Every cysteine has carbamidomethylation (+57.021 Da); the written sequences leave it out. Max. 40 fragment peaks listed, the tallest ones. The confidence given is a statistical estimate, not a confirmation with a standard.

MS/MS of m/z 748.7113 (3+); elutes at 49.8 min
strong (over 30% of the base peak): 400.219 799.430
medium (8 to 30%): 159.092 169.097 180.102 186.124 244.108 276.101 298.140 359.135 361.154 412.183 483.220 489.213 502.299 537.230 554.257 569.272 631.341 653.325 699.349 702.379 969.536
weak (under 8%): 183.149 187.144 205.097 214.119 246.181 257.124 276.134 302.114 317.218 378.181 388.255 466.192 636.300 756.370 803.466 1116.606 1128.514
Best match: NVM[+15.9949]QPIGWDAFGLPAENAAVK
Posterior probability: 99%
Also possible: none close
PTMs: oxidation on M3 | Calculated mass: 2243.1045 Da | Precursor error: +3.4 ppm | Intensity explained: 86% | Cleavages seen: 14 of 20 | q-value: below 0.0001 | Protein's organism: Aliivibrio salmonicida | Neutral mass: 2243.112 Da | Residues whose order the peaks leave open: N1-V2, P5-I6, W8-A10, G12-L13, V20-K21
Labelled peaks: 159.092: W immonium, 169.097: internal PA, 186.124: a2, 205.097: internal FG, 214.119: b2, 244.108: internal GW, 246.181: y2, 257.124: internal NAA, 276.101: internal M[+15.9949]Q, 276.134: internal AFG, 298.140: internal PAE, 302.114: internal WD, 317.218: y3, 359.135: internal GWD, 361.154: b3, 388.255: y4, 400.219: y8++, 412.183: internal PAEN, 483.220: internal PAENA, 489.213: b4, 502.299: y5, 554.257: internal PAENAA, 569.272: internal PIGWD, 631.341: y6, 699.349: b6, 702.379: y7, 756.370: b7, 799.430: y8, 969.536: y10, 1116.606: y11, 1128.514: b10

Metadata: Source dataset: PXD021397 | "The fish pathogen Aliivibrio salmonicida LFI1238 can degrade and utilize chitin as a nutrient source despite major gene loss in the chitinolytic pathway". The sample is from Aliivibrio salmonicida LFI1238. The study tests whether the fish pathogen Aliivibrio salmonicida LFI1238 can degrade and use chitin despite gene decay in its chitinolytic pathway. Proteomics was done on cultures grown on beta-chitin as the sole carbon source, split into supernatant, cell pellet and substrate-bound fractions, to detect the chitinase and lytic polysaccharide monooxygenases. Conditions of this sample: strain: LFI1238; medium: minimal medium with 1% beta-chitin as sole carbon source; time: mid-exponential phase. Digestion enzyme: trypsin. Instrument = Q Exactive; fragmentation = HCD.